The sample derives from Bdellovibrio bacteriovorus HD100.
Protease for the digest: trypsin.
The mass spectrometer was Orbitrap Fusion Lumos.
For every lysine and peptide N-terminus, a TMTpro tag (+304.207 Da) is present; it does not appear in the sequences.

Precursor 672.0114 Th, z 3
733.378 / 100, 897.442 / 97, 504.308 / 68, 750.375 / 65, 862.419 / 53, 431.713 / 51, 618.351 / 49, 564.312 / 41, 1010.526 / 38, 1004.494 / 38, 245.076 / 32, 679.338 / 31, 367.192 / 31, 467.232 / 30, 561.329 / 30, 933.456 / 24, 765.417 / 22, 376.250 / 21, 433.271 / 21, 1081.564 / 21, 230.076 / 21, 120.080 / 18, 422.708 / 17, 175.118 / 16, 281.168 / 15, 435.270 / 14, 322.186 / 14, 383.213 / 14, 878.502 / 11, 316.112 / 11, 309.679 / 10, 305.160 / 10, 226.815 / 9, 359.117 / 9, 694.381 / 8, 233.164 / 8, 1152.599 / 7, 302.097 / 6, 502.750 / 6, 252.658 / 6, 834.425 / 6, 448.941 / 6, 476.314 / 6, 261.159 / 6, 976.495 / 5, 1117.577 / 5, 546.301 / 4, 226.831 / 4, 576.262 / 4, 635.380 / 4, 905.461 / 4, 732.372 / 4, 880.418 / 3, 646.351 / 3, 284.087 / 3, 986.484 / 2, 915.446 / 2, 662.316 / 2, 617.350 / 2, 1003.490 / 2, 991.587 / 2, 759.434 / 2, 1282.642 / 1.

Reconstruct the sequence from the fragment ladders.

Taking the precursor at m/z 672.0114 with its charge of 3+, we get a neutral mass of 2013.012 Da.

We read the y series from the C-terminus, starting from water plus a proton (19.018):
y1 175.118: +156.100 = R
y2 322.186: +147.068 = F
y3 435.270: +113.084 = L/I
y4 564.312: +129.042 = E
y5 679.338: +115.026 = D
y6 750.375: +71.037 = A
y7 897.442: +147.067 = F
y8 1010.526: +113.084 = L/I
y9 1081.564: +71.038 = A
y10 1152.599: +71.035 = A
MH+ exceeds the last y ion by 861.42, corresponding to a gap that this step does not resolve

From the N-terminus, the b series, with one proton (1.007) as its origin:
b1 376.250: +375.243 = A with the terminal +304.21
b2 433.271: +57.021 = G
b3 504.308: +71.037 = A
b4 561.329: +57.021 = G
b5 618.351: +57.022 = G
b6 733.378: +115.027 = D
b7 862.419: +129.041 = E
b8 933.456: +71.037 = A
b9 1004.494: +71.038 = A
b10 1117.577: +113.083 = L/I

Assigned peptide AGAGGDEAALFADELFR, theoretical mass 2013.013 Da. The mass differences alone cannot distinguish L from I.

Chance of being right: 99%
Peak assignments: y_1 (175.118), y_2 (322.186), y_3 (435.270), y_4 (564.312), y_5 (679.338), y_6 (750.375), y_7 (897.442), y_8 (1010.526), y_9 (1081.564), y_10 (1152.599), b_1 (376.250), b_2 (433.271), b_3 (504.308), b_4 (561.329), b_5 (618.351), b_6 (733.378), b_7 (862.419), b_8 (933.456), b_9 (1004.494), b_10 (1117.577), y_2-17 (305.160), y_4-18 (546.301), y_5-17 (662.316), y_6-18 (732.372), y_7-17 (880.418), b_8-18 (915.446), b_9-18 (986.484), a_3 (476.314), a_7 (834.425), a_8 (905.461), a_9 (976.495), internal GGD (230.076), internal LF-28 (233.164), internal DE (245.076), internal LF (261.159), internal GDE-18 (284.087), internal GDE (302.097), internal DEA (316.112), internal GGDE (359.117), Imm-F (120.080)